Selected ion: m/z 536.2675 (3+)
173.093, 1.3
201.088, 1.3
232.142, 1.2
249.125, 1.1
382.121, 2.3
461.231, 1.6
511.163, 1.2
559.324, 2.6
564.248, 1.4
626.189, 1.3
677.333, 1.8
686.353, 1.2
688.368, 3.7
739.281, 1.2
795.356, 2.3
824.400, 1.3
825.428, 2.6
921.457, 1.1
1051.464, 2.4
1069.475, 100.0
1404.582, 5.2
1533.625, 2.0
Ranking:
  (+57.02)-GKLENSPFIEQC(+57.02)K (outside chance)
  GK(+57.02)LENSPFIEQC(+57.02)K (outside chance)
  GKLE(+57.02)NSPFIEQC(+57.02)K (outside chance)
The fragments leave the site open.
Interpreted peaks, assuming the first:
y5 677.333
y7^2 461.231
y4 564.248
y6 824.400
b6 686.353
y7 921.457

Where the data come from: Organism of origin: Diplonema papillatum. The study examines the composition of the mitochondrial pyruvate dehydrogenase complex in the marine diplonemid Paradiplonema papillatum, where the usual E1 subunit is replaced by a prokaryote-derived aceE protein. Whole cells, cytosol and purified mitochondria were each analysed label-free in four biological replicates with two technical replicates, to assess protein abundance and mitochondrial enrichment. The sample: strain: ATCC 50162; material: cells; medium: ocean salt medium with 1% horse serum and 0.04% yeast extract; time: late exponential phase. The protein sample was treated with trypsin for digestion. Mass spectrometer: LTQ Orbitrap Elite. These are deconvoluted peaks, so an ion of higher charge, the precursor included, can appear at its 1+ m/z.